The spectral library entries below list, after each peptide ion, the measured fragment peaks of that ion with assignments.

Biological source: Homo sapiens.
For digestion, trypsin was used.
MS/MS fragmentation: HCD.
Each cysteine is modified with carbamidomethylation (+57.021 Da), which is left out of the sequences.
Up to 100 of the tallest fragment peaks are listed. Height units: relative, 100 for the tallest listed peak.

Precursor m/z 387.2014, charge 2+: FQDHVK
[110.0719, 5] (imm. H)
[120.0814, 100] (imm. F)
[129.1027, 7] (y1-H2O)
[130.0868, 8] (y1-NH3)
[147.1132, 13] (y1)
[165.1027, 20]
[175.1195, 7]
[209.1396, 3] (internal HV-CO)
[213.1596, 2]
[225.0983, 2] (internal DH-CO)
[237.1355, 6] (internal HV)
[242.0819, 3]
[246.1819, 9] (y2)
[253.0939, 14] (internal DH)
[259.1081, 6] (b2-NH3)
[276.1345, 7] (b2)
[304.6613, 2] (y5-H2O(2+))
[305.1549, 5] (y5-NH3(2+))
[313.6665, 2] (y5(2+))
[334.1515, 2]
[352.1625, 12] (internal DHV)
[352.2343, 2]
[360.6770, 3]
[361.1740, 2]
[363.1426, 2]
[364.1253, 7]
[369.6829, 18]
[378.1933, 3] (precursor-H2O(2+))
[381.1539, 6] (internal QDH)
[383.2411, 13] (y3)
[391.1606, 2] (b3)
[435.1973, 4]
[452.2242, 2]
[462.2096, 2]
[463.1931, 5]
[465.1905, 3]
[480.2188, 2] (internal QDHV)
[480.2585, 3] (y4-H2O)
[493.1851, 5]
[498.2685, 34] (y4)
[500.2236, 4] (a4)
[528.2219, 7] (b4)
[591.2866, 3]
[592.2769, 2]
[599.2926, 3]
[608.3167, 11] (y5-H2O)
[609.3014, 22] (y5-NH3)
[626.3273, 28] (y5)
[628.3192, 2]
[637.3000, 1]
[645.3027, 3]
Probability correct: 98%

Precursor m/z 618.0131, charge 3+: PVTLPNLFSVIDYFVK
[120.0808, 100] (imm. F)
[129.1025, 5] (y1-H2O)
[130.0865, 6] (y1-NH3)
[136.0755, 11] (imm. Y)
[147.1125, 11] (y1)
[159.1127, 15] (internal SV-CO)
[169.1332, 20] (a2)
[185.1647, 4]
[187.1078, 4] (internal SV)
[197.1283, 11] (b2)
[201.1233, 2] (internal VT)
[207.1127, 3] (internal FS-CO)
[212.1028, 25] (internal PN)
[213.9920, 2]
[217.0972, 6] (internal FS-H2O)
[219.1487, 2]
[226.1795, 5]
[228.1702, 2] (y2-H2O)
[229.1171, 1] (internal ID)
[235.1073, 4] (internal FS)
[246.1809, 11] (y2)
[251.1026, 6] (internal DY-CO)
[254.1490, 3]
[254.6595, 3]
[255.0191, 4]
[256.0024, 2]
[273.0293, 7]
[274.0135, 4]
[279.0970, 7] (internal DY)
[280.1650, 24] (b3-H2O)
[283.1436, 4] (internal YF-CO)
[284.0091, 11]
[297.0292, 3]
[297.1902, 2]
[298.1755, 16] (b3)
[311.1372, 8] (internal YF)
[311.6805, 1]
[312.1826, 2]
[313.0242, 15]
[315.0396, 13]
[316.1653, 4]
[325.1860, 18] (internal LPN)
[328.1875, 2] (internal VID)
[330.1797, 4]
[345.7147, 2]
[354.2253, 2]
[365.2526, 7]
[367.2335, 3]
[368.2237, 9]
[381.1441, 2]
[383.2646, 8] (a4)
[391.1998, 2]
[392.1810, 6] (internal IDY)
[393.2493, 31] (y3)
[397.2081, 2]
[408.2233, 6]
[410.2760, 1]
[411.2112, 2]
[411.2594, 31] (b4)
[415.2148, 1] (internal SVID)
[426.1656, 11] (internal DYF)
[427.2341, 5]
[438.2704, 3] (internal LPNL)
[467.7588, 2]
[471.9866, 3]
[472.2549, 2] (internal PNLF)
[476.2665, 2]
[491.2529, 2] (internal VIDY)
[493.2455, 1]
[496.9928, 8]
[497.2432, 2]
[504.2792, 2]
[508.3139, 4] (b5)
[511.2537, 2]
[521.3066, 10]
[525.2310, 6] (internal DYFV)
[539.2481, 4] (internal IDYF)
[539.3209, 6]
[556.3127, 23] (y4)
[560.2699, 3]
[587.3189, 4]
[604.3438, 11] (b6-H2O)
[605.3375, 10]
[622.3552, 59] (b6)
[638.3192, 3]
[671.3391, 21] (y5)
[700.4027, 4]
[707.3354, 3]
[707.4408, 5] (a7)
[717.4304, 9] (b7-H2O)
[718.4203, 9]
[725.3489, 3]
[735.4389, 23] (b7)
[784.4220, 33] (y6)
[883.4927, 9] (y7)
[951.5206, 4] (b9-H2O)
[970.5225, 23] (y8)
[1099.5858, 2] (y9-H2O)
[1117.5918, 2] (y9)
[1118.5885, 2] (y9+i)
Probability correct: 99%

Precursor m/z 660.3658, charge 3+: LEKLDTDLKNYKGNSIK
[129.1024, 100] (y1-H2O)
[130.0867, 12] (y1-NH3)
[136.0752, 1] (imm. Y)
[147.1129, 17] (y1)
[175.1188, 4]
[197.1281, 1]
[197.1654, 2]
[199.1078, 2]
[201.1241, 2] (internal SI)
[204.5217, 1]
[209.9352, 1]
[215.1391, 36] (a2)
[217.0824, 2] (internal DT)
[229.1182, 3] (internal LD)
[239.0231, 1]
[240.1340, 16] (internal EK-H2O)
[242.1862, 8] (y2-H2O)
[243.1339, 23] (b2)
[258.1453, 2] (internal EK)
[260.1952, 2] (y2)
[284.0085, 7]
[304.1619, 17]
[314.0967, 2] (internal DTD-H2O)
[315.0386, 5]
[330.1663, 2] (internal LDT)
[332.1085, 3] (internal DTD)
[353.2190, 2] (b3-H2O)
[357.2177, 3]
[371.2293, 9] (b3)
[388.7512, 2]
[399.2234, 2]
[400.2323, 1]
[411.9319, 2]
[428.1818, 2]
[445.1955, 7] (internal LDTD)
[462.2525, 8] (y8(2+))
[466.3035, 9] (b4-H2O)
[471.9891, 3]
[484.3148, 20] (b4)
[495.7924, 2]
[496.9921, 4]
[497.9854, 1]
[507.9680, 2]
[518.2933, 18] (y5)
[526.2986, 9] (y9(2+))
[539.0029, 6]
[539.7690, 2]
[546.2872, 2]
[558.2781, 3]
[567.9690, 2]
[573.2878, 7]
[573.9835, 11]
[579.6587, 50] (y15(3+))
[582.8413, 41] (y10(2+))
[590.6600, 2]
[596.9915, 2]
[599.3423, 8] (b5)
[602.6686, 3]
[610.3147, 2]
[616.6682, 11]
[622.6719, 8] (y16(3+))
[623.3408, 7]
[643.3085, 6]
[646.3900, 15] (y6)
[648.3560, 3]
[654.3640, 8] (precursor-H2O(3+))
[654.6927, 13] (precursor-NH3(3+))
[682.3699, 2]
[686.3696, 8]
[690.8782, 20] (y12(2+))
[702.3221, 2]
[739.3843, 6] (y13-H2O(2+))
[739.8831, 8] (y13-NH3(2+))
[748.3917, 45] (y13(2+))
[786.9172, 2]
[787.4200, 7] (a7)
[795.9299, 12] (y14-H2O(2+))
[800.4135, 3]
[804.9323, 56] (y14(2+))
[809.4497, 17] (y7)
[814.4746, 3]
[815.4095, 15] (b7)
[859.9795, 3] (y15-H2O(2+))
[860.4730, 11] (y15-NH3(2+))
[861.4903, 2]
[868.9816, 55] (y15(2+))
[905.4890, 2] (y8-H2O)
[906.4777, 8]
[910.5035, 3]
[916.9901, 6] (b16(2+))
[923.4957, 38] (y8)
[928.4884, 7]
[933.5013, 17] (y16(2+))
[1051.5924, 10] (y9)
[1052.6117, 3]
[1056.5951, 3] (b9)
[1164.6741, 3] (y10)
[1349.6852, 3]
[1380.7500, 3] (y12)
Probability correct: 99%

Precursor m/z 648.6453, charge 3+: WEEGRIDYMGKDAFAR
[110.0717, 7]
[120.0812, 6] (imm. F)
[129.1030, 32]
[130.0659, 20]
[132.0815, 25]
[136.0765, 28] (imm. Y)
[158.0608, 8]
[159.0925, 81] (imm. W)
[170.0609, 43]
[175.1200, 23] (y1)
[186.1246, 21] (internal GK)
[199.1818, 9]
[201.1243, 2]
[216.1031, 26]
[219.1136, 5] (internal AF)
[225.1034, 10]
[227.1761, 6]
[246.1571, 6] (y2)
[251.1517, 6]
[253.0981, 7]
[267.1172, 5]
[271.1093, 9]
[278.1129, 2]
[284.0102, 2]
[288.1360, 11] (a2)
[299.1040, 16]
[316.1311, 17] (b2)
[345.6834, 4] (y6-NH3(2+))
[354.1983, 11] (y6(2+))
[382.7082, 22] (y7(2+))
[393.2257, 13] (y3)
[435.1944, 9] (b7-NH3(2+))
[442.2444, 4] (internal GRID)
[443.7118, 4] (b7(2+))
[445.1715, 2] (b3)
[448.2289, 17] (y8(2+))
[464.2643, 70] (y4)
[496.9951, 2]
[500.5882, 4] (y13(3+))
[511.2445, 8]
[525.2390, 2] (b8(2+))
[525.7451, 2] (b8(2+)+i)
[529.7615, 30] (y9(2+))
[543.6025, 9] (y14(3+))
[562.2720, 4]
[571.2864, 12]
[579.2913, 95] (y5)
[581.2880, 7]
[587.2809, 2] (y10(2+))
[633.6347, 4]
[636.9617, 11]
[637.2949, 15]
[642.6422, 8] (precursor-H2O(3+))
[642.9680, 100] (precursor-NH3(3+))
[658.3036, 2] (b5)
[674.8088, 6] (b11-NH3(2+))
[682.3205, 2]
[700.3298, 9]
[707.3875, 17] (y6)
[731.8245, 2] (b12-H2O(2+))
[732.3213, 6] (b12-NH3(2+))
[732.8247, 7] (b12-NH3(2+)+i)
[740.3349, 2]
[740.8297, 2] (b12(2+))
[741.3351, 7]
[741.8486, 4]
[747.3824, 5] (y7-NH3)
[750.3790, 29] (y13(2+))
[764.4095, 86] (y7)
[790.9035, 2]
[793.3950, 6]
[805.8947, 15] (y14-H2O(2+))
[814.4139, 5]
[814.9006, 95] (y14(2+))
[861.9056, 5]
[863.3896, 2]
[869.3812, 17] (b7-NH3)
[870.4068, 25]
[879.4226, 97] (y15(2+))
[884.4102, 2]
[885.4230, 9]
[886.4107, 48] (b7)
[895.4497, 16] (y8)
[898.4120, 22]
[907.4415, 11]
[918.4002, 4]
[1021.4754, 2] (a8)
[1032.4551, 11] (b8-NH3)
[1049.4746, 26] (b8)
[1058.5118, 15] (y9)
[1070.5145, 13]
[1152.5220, 6]
[1163.4834, 2] (b9-NH3)
[1165.5342, 5]
[1173.5493, 5] (y10)
[1180.5273, 15]
[1220.5132, 6] (b10-NH3)
[1237.5468, 11] (b10)
[1239.5331, 2]
[1294.5875, 6]
Probability correct: 99%